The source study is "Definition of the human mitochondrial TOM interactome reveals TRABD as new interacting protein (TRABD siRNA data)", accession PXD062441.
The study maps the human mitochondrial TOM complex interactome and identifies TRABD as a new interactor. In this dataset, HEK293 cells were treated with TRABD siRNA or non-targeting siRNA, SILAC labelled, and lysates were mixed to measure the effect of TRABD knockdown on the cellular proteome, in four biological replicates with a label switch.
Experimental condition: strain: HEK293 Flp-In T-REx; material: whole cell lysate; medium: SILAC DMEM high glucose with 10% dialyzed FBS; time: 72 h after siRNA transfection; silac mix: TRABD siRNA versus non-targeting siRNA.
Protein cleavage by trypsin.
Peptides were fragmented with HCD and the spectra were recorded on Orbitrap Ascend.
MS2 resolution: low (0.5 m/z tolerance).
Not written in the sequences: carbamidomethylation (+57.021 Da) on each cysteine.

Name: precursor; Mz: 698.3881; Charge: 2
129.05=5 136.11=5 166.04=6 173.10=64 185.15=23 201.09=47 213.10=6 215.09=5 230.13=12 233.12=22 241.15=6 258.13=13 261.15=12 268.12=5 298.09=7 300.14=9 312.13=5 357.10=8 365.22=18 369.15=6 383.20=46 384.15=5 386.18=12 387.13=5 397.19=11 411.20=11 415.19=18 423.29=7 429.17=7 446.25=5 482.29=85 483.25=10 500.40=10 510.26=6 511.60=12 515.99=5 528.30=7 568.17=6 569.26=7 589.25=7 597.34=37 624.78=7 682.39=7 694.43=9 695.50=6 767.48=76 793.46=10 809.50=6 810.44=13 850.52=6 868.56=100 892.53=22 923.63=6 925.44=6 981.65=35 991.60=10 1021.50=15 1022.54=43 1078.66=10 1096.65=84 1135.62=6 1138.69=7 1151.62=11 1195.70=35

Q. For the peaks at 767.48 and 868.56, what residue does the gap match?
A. The gap equals 101.08 and corresponds to threonine (T), which has a residue mass of 101.05.

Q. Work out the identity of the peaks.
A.
* 173.10 = a2
* 185.15 = y1
* 201.09 = b2
* 268.12 = y2-H2O
* 300.14 = b3
* 365.22 = y3-H2O
* 383.20 = y3
* 384.15 = y3 iso1
* 397.19 = b4-H2O
* 415.19 = b4
* 482.29 = y4
* 483.25 = y4 iso1
* 500.40 = a5
* 510.26 = b5-H2O
* 528.30 = b5
* 597.34 = y5
* 682.39 = b7-H2O
* 767.48 = y7
* 850.52 = y8-H2O
* 868.56 = y8
* 981.65 = y9
* 1078.66 = y10-H2O
* 1096.65 = y10
* 1195.70 = y11

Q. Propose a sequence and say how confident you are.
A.
1) SLVDLTAVDVPTR(+10.01) (99%)

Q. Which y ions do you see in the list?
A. y1, y3, y4, y5, y7, y8, y9, y10 and y11.